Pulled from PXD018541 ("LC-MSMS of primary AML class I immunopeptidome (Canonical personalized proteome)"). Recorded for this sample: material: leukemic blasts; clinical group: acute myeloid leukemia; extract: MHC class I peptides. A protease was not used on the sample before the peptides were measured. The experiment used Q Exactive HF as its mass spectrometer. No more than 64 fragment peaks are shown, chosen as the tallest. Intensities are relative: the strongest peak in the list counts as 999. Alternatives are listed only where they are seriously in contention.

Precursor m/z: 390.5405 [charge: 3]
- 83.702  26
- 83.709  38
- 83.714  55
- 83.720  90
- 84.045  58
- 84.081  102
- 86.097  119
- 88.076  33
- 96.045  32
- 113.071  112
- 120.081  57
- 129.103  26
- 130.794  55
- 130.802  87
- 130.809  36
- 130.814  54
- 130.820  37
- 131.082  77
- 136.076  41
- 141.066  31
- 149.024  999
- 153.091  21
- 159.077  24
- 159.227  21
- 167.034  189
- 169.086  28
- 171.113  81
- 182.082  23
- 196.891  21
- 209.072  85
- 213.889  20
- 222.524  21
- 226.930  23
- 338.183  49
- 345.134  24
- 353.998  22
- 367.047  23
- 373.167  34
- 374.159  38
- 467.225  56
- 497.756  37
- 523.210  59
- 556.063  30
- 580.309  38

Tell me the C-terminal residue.
The residue is tyrosine (Y).

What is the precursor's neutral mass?
1168.600 Da, obtained as 3 × (m/z − 1.00728).

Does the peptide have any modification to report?
None to report.

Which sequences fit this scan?
GTQRFLERY, 99%

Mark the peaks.
182.082 = y1, 338.183 = y2, 467.225 = y3, 580.309 = y4, 159.077 = b2, 497.756 = y7-NH3^2+, 141.066 = b2-H2O, 131.082 = a2, 84.045 = imm E-H2O, 86.097 = imm L/I, 120.081 = imm F, 136.076 = imm Y

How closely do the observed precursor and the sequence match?
Calc. m/z 390.5402, error +0.7 ppm.

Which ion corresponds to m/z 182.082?
m/z 182.082 is identified as y1, representing the last residue (Y), charge 1+.